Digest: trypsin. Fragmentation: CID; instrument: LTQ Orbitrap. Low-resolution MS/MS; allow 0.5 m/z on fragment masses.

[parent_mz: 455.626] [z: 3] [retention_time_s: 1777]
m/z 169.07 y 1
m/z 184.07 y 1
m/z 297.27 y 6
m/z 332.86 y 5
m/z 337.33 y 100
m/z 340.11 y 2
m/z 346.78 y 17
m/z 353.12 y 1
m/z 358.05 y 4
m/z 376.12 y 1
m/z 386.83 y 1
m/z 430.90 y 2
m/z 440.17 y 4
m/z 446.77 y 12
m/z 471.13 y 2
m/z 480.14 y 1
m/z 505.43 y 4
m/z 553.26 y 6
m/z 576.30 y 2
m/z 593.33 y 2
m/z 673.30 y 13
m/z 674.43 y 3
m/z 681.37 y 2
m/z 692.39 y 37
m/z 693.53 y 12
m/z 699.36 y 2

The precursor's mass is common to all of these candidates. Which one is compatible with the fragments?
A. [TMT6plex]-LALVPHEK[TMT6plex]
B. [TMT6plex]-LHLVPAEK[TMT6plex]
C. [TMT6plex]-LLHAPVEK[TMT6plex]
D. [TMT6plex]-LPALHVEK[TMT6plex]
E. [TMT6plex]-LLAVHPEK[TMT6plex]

Answer: B ([TMT6plex]-LHLVPAEK[TMT6plex]). Totals of matched b and y ions: 3 for A, 12 for B, 7 for C, 4 for D and 3 for E.

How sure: firm
Identified fragments: b3²⁺ = 297.27, y4²⁺ = 337.33, b4²⁺ = 346.78, y3 = 576.30, b3 = 593.33, y4 = 673.30, b4 = 692.39, b4 isotope = 693.53